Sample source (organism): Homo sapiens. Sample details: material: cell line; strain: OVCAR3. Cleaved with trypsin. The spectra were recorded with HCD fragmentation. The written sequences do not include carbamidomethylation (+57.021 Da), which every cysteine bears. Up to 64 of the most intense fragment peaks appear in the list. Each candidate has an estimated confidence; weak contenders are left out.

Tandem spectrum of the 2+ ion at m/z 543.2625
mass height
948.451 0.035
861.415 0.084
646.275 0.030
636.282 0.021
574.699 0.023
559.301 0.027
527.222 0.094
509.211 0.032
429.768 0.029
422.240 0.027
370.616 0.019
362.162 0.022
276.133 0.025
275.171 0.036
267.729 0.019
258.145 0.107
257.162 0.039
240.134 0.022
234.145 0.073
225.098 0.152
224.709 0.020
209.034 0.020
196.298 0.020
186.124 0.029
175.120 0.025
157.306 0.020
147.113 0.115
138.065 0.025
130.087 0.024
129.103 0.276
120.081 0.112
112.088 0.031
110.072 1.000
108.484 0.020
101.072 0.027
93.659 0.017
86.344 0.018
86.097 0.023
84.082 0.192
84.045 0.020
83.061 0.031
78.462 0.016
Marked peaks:
147.113  y1
275.171  y2
422.240  y3
559.301  y4
861.415  y7
948.451  y8
225.098  b2
527.222  b5
129.103  y1-H2O
130.087  y1-NH3
257.162  y2-H2O
258.145  y2-NH3
509.211  b5-H2O
646.275  b6-H2O
276.133  FQ internal
84.045  Q-NH3 immonium
84.082  K-NH3 immonium
101.072  Q immonium
110.072  H immonium
120.081  F immonium
Sequences that fit: {"HSSSQHFQK": "high, 99%"}
Molecular formula: C46H68N16O15
Theoretical neutral mass: 1084.5050 Da
Intensity explained: 82%
Backbone bonds with an ion: 6 of 8
Protein's organism: Homo sapiens
Precursor neutral mass: 1084.510 Da
Residues whose order the peaks leave open: S3-Q5